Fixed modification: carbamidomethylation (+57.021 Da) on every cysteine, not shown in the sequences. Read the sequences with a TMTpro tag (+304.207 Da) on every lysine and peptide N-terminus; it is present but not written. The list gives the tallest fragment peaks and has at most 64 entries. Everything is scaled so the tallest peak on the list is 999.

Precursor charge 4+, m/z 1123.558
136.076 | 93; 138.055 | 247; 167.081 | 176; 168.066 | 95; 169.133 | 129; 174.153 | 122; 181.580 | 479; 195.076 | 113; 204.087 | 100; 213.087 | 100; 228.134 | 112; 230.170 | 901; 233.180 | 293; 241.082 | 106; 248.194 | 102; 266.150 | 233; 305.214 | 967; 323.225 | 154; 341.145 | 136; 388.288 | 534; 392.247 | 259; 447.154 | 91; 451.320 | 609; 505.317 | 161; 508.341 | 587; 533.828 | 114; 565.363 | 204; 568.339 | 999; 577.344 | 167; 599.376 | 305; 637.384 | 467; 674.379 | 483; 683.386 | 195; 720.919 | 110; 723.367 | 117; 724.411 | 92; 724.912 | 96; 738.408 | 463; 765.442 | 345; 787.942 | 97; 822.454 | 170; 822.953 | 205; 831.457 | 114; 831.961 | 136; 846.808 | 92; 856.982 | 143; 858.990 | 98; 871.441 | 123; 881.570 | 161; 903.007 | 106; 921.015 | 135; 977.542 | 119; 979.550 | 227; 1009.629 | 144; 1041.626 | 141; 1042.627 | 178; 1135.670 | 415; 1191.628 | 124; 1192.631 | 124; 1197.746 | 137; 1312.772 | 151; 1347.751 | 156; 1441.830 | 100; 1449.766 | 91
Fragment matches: b_6-H3PO4++ 568.339; whole tag 305.214; y_1 451.320; y_2 508.341; b_8-H3PO4++ 674.379; y_3 637.384; b_9-H3PO4++ 738.408; b_6-H3PO4 1135.670; y_4 765.442; y_5++ 599.376; b_1 392.247; b_4++ 505.317; b_3 881.570; b_8-H3PO4 1347.751; y_6 1312.772; b_4 1009.629; y_5 1197.746; int. PDQ 341.145; b_11-H3PO4++ 871.441; b_8++ 723.367; b_5++ 533.828; int. QV 228.134; y_7++ 720.919; int. PD 213.087; y_9++ 858.990; b_10-H3PO4++ 787.942; imm(Y) 136.076
Leading candidate: SGKQGS[Phospho]PDQVS[Phospho]PVSEM[Oxidation]TSTSLYQDKQEGK (45%); else SGKQGS[Phospho]PDQVSPVS[Phospho]EM[Oxidation]TSTSLYQDKQEGK (15%); else SGKQGS[Phospho]PDQVSPVSEM[Oxidation]TSTS[Phospho]LYQDKQEGK (10%); else SGKQGS[Phospho]PDQVSPVSEM[Oxidation]TS[Phospho]TSLYQDKQEGK (10%)
Taxon: Homo sapiens

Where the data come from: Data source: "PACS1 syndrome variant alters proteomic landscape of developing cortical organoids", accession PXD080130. Taxon: Homo sapiens. Conditions of this sample: material: cortical organoids. Protease: trypsin. Mass spectrometer: Orbitrap Fusion Lumos. Fragmentation method: HCD.